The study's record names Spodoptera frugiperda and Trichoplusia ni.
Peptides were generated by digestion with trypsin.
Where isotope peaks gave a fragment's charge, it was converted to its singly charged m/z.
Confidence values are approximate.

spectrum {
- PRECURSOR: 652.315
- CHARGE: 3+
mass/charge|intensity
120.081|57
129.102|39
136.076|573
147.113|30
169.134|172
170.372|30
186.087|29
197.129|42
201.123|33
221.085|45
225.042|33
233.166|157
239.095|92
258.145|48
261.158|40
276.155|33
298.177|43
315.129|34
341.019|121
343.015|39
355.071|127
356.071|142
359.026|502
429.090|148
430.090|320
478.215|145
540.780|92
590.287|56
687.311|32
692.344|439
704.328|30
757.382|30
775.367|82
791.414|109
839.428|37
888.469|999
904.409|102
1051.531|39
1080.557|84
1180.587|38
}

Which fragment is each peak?
m/z 120.081: imm. F
m/z 129.102: y1-H2O
m/z 136.076: imm. Y
m/z 147.113: y1
m/z 169.134: int(PV-CO)
m/z 186.087: int(NA)
m/z 197.129: int(PV)
m/z 201.123: int(VT)
m/z 233.166: a2
m/z 258.145: y2-H2O
m/z 261.158: b2
m/z 276.155: y2
m/z 298.177: int(PVT)
m/z 315.129: int(AEN)
m/z 478.215: y4
m/z 590.287: b5
m/z 687.311: b6-NH3
m/z 692.344: y6
m/z 704.328: b6
m/z 775.367: b7
m/z 791.414: y7
m/z 888.469: y8
m/z 904.409: b8
m/z 1051.531: y9
m/z 1180.587: y10

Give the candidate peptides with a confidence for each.
  FIEAENAEYPVTISDEK | 0.99